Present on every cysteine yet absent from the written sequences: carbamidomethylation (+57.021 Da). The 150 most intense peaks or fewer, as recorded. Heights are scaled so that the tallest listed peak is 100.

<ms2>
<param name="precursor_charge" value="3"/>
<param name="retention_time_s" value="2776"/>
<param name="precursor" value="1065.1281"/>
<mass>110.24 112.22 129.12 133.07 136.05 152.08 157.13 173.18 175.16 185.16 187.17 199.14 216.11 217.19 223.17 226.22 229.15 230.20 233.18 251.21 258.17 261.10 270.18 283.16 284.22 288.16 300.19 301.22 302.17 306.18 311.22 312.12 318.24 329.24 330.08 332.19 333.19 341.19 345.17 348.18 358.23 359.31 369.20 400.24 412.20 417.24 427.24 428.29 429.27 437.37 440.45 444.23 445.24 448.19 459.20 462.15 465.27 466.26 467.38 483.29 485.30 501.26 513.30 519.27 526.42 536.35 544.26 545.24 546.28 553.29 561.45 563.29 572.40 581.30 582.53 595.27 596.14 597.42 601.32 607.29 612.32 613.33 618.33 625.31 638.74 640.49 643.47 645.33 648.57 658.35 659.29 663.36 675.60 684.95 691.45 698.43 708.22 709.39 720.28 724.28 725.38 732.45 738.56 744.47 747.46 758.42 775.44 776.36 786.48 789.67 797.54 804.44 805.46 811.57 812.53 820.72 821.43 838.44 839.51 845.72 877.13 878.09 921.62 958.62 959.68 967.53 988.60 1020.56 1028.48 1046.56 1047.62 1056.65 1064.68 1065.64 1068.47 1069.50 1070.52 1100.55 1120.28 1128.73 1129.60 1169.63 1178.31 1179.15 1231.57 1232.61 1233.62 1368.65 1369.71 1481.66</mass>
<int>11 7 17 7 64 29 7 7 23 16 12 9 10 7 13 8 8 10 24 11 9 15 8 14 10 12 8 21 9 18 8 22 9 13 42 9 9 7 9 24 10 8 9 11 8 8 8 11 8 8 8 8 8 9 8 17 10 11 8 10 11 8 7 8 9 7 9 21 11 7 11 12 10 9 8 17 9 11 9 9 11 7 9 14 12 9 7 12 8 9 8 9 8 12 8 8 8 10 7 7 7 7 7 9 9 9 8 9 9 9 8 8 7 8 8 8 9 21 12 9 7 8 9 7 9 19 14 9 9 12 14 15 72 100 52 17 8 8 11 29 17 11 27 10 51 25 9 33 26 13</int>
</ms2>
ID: YPSYNTIVGSGENGCILHYTENECEMR (99%)
Elemental formula: C134H201N37O48S3
Intensity explained: 31%
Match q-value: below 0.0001
From protein: Xaa-Pro aminopeptidase (pepP, P15034)
Position in protein: 227-253
Organism: Escherichia coli
Peaks accounted for:
  110.24 Imm-H
  136.05 Imm-Y
  157.13 y1-H2O
  175.16 y1
  233.18 a2
  261.10 b2
  288.16 y2-H2O
  306.18 y2
  348.18 b3
  417.24 y3-H2O
  595.27 y4
  596.14 y4 isotope
  607.29 b5-H2O
  625.31 b5
  709.39 b6-NH3
  724.28 y5
  821.43 b7-H2O or y6-NH3
  838.44 y6
  878.09 y13^2+
  967.53 y7 or a9
  1056.65 y17^2+
  1068.47 y8
  1069.50 y8 isotope
  1128.73 y19^2+
  1178.31 y20^2+
  1231.57 y9
  1232.61 y9 isotope
  1368.65 y10
  1369.71 y10 isotope
  1481.66 y11

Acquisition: In terms of species, the sample is from Escherichia coli. Experimental condition: material: cell pellet; medium: Mueller-Hinton II broth; time: overnight culture. Proteolysis: trypsin. Fragmentation: HCD; instrument: Orbitrap Fusion Lumos. Low-resolution MS/MS; allow 0.5 m/z on fragment masses.